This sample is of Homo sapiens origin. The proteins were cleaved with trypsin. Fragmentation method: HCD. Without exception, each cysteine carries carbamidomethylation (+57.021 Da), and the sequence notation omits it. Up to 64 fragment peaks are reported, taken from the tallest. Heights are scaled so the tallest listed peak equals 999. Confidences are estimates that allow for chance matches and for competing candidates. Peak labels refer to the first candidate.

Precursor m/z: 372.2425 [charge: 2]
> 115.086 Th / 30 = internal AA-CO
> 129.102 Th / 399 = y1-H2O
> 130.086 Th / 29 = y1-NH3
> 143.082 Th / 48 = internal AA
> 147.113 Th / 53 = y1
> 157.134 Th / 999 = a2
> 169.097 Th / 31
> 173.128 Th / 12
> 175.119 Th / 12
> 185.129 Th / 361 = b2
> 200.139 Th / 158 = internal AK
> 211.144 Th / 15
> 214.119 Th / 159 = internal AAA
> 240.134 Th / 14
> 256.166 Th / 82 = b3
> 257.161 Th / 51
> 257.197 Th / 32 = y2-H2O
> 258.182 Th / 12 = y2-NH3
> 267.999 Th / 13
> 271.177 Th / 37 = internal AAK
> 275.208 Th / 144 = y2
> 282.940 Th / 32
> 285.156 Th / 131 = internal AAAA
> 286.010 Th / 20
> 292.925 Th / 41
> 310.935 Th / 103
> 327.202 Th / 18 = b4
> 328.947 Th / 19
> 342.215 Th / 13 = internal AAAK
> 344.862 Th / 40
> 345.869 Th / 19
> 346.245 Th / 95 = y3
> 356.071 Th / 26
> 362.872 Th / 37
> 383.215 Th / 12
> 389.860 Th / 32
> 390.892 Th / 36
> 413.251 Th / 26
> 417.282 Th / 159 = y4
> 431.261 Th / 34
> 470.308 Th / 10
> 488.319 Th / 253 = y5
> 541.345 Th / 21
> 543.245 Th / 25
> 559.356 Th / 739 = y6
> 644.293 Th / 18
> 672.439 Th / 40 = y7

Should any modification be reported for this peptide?
No reportable modification.

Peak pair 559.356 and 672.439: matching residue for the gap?
It works out to 113.083, which fits leucine or isoleucine (L/I) (residue mass 113.084).

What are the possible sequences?
ALAAAAKK
Match probability: 99%